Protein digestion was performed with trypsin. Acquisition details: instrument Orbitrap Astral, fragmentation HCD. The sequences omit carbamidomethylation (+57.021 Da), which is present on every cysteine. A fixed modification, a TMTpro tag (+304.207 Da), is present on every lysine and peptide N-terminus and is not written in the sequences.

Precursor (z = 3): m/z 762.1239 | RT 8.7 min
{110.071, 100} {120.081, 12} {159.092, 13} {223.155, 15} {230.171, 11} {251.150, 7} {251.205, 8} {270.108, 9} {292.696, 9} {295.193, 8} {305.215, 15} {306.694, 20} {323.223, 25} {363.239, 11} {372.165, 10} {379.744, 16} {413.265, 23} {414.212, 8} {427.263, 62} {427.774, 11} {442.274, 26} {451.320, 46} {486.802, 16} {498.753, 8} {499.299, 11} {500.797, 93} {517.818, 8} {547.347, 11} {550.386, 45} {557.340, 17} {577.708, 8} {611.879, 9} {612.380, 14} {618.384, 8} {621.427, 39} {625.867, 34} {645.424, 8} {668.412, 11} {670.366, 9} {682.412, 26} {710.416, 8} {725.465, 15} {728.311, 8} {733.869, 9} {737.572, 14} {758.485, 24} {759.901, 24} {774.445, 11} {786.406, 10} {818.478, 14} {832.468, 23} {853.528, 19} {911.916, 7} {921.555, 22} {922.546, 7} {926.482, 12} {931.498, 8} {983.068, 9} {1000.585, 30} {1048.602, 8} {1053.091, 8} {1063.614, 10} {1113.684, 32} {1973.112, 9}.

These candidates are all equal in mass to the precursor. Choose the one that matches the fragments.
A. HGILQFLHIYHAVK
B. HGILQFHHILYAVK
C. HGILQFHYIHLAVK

HGILQFLHIYHAVK, candidate A. Matches among the b and y ions: 22 for A, 14 for B and 14 for C.

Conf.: 99%
Fragment annotation: immonium H 110.071, b6(2+) 500.797, b5(2+) 427.263, y1 451.320, y2 550.386, y3 621.427, b8(2+) 625.867, b7 1113.684, b6 1000.585, b1 442.274, b9(2+) 682.412, y4 758.485, b11(2+) 832.468, y5 921.555, b3(2+) 306.694, b5 853.528, b7(2+) 557.340, y4(2+) 379.744, intact tag 305.215, LH-CO internal 223.155, b4 725.465, b3 612.380, immonium F 120.081, b4(2+) 363.239, b2 499.299, YHA internal 372.165, y6(2+) 517.818, HIY internal 414.212, LH internal 251.150